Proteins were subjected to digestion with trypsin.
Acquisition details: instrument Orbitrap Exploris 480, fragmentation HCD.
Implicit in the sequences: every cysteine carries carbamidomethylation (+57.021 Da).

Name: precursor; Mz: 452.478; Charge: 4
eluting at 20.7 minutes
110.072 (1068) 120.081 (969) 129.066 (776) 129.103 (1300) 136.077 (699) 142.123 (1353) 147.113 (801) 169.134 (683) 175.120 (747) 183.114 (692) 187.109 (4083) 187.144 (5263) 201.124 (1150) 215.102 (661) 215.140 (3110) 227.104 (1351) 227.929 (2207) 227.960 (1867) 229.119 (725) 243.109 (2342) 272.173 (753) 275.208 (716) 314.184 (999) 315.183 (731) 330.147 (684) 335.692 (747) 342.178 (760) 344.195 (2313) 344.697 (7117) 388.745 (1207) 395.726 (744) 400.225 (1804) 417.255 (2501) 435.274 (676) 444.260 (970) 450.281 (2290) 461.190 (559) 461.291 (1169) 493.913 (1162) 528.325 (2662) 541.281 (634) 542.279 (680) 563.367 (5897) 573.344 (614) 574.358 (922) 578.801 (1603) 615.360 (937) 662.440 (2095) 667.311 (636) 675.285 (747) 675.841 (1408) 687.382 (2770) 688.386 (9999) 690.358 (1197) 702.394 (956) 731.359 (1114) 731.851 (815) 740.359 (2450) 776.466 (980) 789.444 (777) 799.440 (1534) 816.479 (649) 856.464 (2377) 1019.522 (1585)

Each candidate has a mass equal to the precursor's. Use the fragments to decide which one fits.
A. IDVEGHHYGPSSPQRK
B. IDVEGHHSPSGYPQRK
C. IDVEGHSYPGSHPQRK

The answer is A. Ion matches (b and y): 13 for A, 8 for B and 7 for C.

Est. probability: 0.99
Assigned peaks: y1+ at 147.11, y4+ at 528.33, y5+ at 615.36, y6+ at 702.39, y7+ at 799.44, y7++ at 400.23, y8+ at 856.46, y9+ at 1019.52, y10++ at 578.80, y12++ at 675.84, y13++ at 740.36, y13+++ at 493.91, b2+ at 229.12, y1-H2O+ at 129.10, y12-NH3++ at 667.31, y13-H2O++ at 731.36, y13-NH3++ at 731.85, a2+ at 201.12, internal EGHH at 461.19, imm(H) at 110.07, imm(Y) at 136.08
Likely interfering peptide: AGNVIFRK, 2+, precursor 452.77. Ions: b2+ at 129.07, b3+ at 243.11, b4+ at 342.18, y3+ at 450.28, y4+ at 563.37, y5+ at 662.44